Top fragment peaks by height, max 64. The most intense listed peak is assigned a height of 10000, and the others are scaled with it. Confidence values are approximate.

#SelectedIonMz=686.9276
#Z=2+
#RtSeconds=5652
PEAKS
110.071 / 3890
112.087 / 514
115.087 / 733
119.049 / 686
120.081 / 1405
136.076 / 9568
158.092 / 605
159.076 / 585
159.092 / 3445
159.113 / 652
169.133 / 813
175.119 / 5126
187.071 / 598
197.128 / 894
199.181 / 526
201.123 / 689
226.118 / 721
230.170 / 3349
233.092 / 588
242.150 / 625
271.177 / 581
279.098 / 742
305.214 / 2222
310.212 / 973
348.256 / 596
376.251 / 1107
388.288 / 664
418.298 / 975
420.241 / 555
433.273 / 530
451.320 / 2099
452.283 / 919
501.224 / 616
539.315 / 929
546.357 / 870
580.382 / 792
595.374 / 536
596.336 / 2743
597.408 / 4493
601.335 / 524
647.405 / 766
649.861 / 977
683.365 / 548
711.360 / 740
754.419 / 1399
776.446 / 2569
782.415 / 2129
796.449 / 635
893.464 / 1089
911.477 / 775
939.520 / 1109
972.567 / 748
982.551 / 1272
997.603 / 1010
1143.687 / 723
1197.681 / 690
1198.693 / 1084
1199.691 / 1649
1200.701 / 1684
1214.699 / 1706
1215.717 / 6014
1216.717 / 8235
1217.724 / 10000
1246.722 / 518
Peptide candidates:
1. (tmtpro)-AGLTEPVLIR (confidence 0.99)
Modified residues: a TMTpro tag on the N-terminus | Precursor error: -0.3 ppm | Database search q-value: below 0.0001 | Protein match: ATP-dependent RNA helicase DDX54 (DDX54, Q8TDD1) | Location: 291-300 | Measured neutral mass: 1371.841 Da | Order not fixed by the main ion series: P6-V7
Ion assignments: 175.119: y1, 597.408: y5, 997.603: y9, 376.251: b1, 433.273: b2, 546.357: b3, 647.405: b4, 776.446: b5, 972.567: b7, 158.092: y1-NH3, 271.177: y2-NH3, 580.382: y5-NH3, 348.256: a1, 112.087: Imm-R-NH3, 305.214: intact tag

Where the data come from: Species of origin: Homo sapiens. The protease here was trypsin. Measured on Orbitrap Exploris 480 (HCD).